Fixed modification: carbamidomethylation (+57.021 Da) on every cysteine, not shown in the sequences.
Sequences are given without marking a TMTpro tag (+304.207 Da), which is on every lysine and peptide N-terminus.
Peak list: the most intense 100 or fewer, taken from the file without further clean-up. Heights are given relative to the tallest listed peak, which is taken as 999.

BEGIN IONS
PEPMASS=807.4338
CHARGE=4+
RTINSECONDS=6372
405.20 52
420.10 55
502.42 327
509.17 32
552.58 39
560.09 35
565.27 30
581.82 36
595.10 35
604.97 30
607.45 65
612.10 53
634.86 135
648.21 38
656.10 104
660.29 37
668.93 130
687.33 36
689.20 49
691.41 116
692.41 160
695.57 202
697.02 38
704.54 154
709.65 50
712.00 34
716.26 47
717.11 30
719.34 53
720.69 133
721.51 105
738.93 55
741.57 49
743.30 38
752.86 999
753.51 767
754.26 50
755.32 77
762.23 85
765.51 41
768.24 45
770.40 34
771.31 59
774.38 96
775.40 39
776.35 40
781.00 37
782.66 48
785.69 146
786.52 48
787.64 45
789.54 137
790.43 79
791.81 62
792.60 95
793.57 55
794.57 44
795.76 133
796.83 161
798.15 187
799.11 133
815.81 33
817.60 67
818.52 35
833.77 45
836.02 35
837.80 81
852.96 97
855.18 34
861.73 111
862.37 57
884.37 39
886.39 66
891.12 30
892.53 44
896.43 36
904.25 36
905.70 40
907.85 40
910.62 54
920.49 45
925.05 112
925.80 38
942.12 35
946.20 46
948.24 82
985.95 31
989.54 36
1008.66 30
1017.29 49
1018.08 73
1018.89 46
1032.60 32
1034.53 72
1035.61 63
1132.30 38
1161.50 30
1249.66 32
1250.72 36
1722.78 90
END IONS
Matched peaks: 656.10 y9++, 668.93 b10++, 691.41 b4, 704.54 y10++ or b11++, 752.86 b12-H2O++ or y11++, 762.23 b12++, 817.60 y12++, 852.96 y13++ or b14-H2O++, 861.73 b14++, 905.70 b6, 946.20 y15++, 989.54 y16++, 1034.53 b7, 1249.66 b9, 1722.78 b14
Possible sequences: {"GSLEITESQSADAEPPPPPKPDLSR": "almost certain"}
Modified residues: only the fixed ones
Precursor error: +1.4 ppm
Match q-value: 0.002
Organism: Homo sapiens
Observed mass: 3225.706 Da
Order taken from the database: G1-E4, I5-T6, S8-Q9, A11-D12, P17-R25

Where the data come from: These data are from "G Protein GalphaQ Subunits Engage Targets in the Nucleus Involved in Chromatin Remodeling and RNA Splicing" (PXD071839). Species: Homo sapiens. The sample: strain: HEK293A; material: cells; extract: streptavidin pulldown of biotinylated proteins; multiplexed conditions: Galphaq(Q209L)-TurboID, Galphaq(wild type)-TurboID, TurboID-CaaX control. Digestion of the proteins employed trypsin. Mass spectrometer: Orbitrap Fusion. Fragmentation method: CID. Low-resolution MS/MS; allow 0.5 m/z on fragment masses.